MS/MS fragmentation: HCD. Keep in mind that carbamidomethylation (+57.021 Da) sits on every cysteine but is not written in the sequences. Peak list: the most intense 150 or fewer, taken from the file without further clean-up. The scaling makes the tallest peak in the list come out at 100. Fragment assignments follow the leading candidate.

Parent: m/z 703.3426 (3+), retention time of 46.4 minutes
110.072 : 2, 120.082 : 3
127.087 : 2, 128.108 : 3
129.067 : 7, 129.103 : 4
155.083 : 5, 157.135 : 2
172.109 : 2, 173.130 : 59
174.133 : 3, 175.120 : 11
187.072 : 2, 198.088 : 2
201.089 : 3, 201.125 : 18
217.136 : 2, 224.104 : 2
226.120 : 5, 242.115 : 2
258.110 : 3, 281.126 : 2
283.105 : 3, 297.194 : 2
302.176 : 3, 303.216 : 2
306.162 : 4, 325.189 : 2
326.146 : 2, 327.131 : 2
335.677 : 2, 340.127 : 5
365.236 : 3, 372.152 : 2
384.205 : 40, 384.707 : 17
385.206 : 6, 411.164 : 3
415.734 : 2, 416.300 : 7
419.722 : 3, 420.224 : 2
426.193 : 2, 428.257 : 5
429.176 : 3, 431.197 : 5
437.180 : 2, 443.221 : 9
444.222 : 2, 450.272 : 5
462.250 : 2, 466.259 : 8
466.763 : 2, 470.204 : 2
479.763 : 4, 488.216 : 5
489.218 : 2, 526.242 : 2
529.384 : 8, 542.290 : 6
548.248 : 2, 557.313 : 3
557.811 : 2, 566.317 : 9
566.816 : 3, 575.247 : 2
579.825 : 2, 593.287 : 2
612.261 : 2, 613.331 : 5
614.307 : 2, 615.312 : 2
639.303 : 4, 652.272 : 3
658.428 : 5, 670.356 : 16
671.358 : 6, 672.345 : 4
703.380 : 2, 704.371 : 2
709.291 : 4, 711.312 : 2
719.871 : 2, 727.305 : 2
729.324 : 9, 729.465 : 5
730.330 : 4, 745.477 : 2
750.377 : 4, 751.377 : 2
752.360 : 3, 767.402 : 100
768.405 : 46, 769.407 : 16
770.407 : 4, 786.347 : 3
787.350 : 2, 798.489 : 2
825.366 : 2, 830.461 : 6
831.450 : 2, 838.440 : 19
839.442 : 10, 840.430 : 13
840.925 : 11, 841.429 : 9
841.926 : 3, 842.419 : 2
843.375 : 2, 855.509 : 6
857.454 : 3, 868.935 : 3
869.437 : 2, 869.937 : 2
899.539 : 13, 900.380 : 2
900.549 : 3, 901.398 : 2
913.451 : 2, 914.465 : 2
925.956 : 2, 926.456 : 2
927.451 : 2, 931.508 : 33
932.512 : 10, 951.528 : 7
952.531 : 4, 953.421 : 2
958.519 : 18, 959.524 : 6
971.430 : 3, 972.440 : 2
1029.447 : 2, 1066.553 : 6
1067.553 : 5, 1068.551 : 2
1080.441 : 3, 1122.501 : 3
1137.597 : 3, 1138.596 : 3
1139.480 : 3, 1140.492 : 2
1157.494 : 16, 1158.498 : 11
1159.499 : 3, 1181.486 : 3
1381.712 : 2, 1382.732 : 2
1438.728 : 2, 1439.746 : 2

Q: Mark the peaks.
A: 175.120 y1, 306.162 y2, 443.221 y3, 542.290 y4, 613.331 y5, 670.356 y6, 335.677 y6²⁺, 767.402 y7, 384.205 y7²⁺, 838.440 y8, 419.722 y8²⁺, 951.528 y9, 1066.553 y10, 1137.597 y11, 1381.712 y13, 1438.728 y14, 719.871 y14²⁺, 840.430 y17²⁺, 868.935 y18²⁺, 925.956 y20²⁺, 129.067 b2, 258.110 b3, 372.152 b5, 429.176 b6, 727.305 b10, 971.430 b12, 1157.494 b14, 426.193 y3-NH3, 750.377 y7-NH3, 411.164 b6-H2O, 652.272 b9-H2O, 709.291 b10-H2O, 953.421 b12-H2O, 1139.480 b14-H2O, 127.087 int GP-CO, 155.083 int GP, 187.072 int EG, 201.089 int AE, 224.104 int PGS-H2O, 226.120 int APG, 242.115 int PGS, 325.189 int PGAV, 431.197 int PFAD, 462.250 int PGAVH, 593.287 int PGAVHM, 110.072 immonium H, 120.082 immonium F, 384.707 y7²⁺+i, 385.206 y7²⁺+2i, 420.224 y8²⁺+i, 444.222 y3+i, 671.358 y6+i, 751.377 y7-NH3+i, 768.405 y7+i, 769.407 y7+2i, 770.407 y7+3i, 839.442 y8+i, 840.925 y17²⁺+i, 841.429 y17²⁺+2i, 841.926 y17²⁺+3i, 869.437 y18²⁺+i, 869.937 y18²⁺+2i, 926.456 y20²⁺+i, 952.531 y9+i, 972.440 b12+i, 1067.553 y10+i, 1068.551 y10+2i, 1138.596 y11+i, 1140.492 b14-H2O+i, 1158.498 b14+i, 1159.499 b14+2i

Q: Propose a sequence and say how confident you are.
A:
1) GAEGGGPGSGPFADLAPGAVHMR, probability 99%

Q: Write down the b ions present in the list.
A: b2, b3, b5, b6, b10, b12 and b14.

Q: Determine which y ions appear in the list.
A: y1, y2, y3, y4, y5, y6, y7, y8, y9, y10, y11, y13, y14, y17, y18 and y20.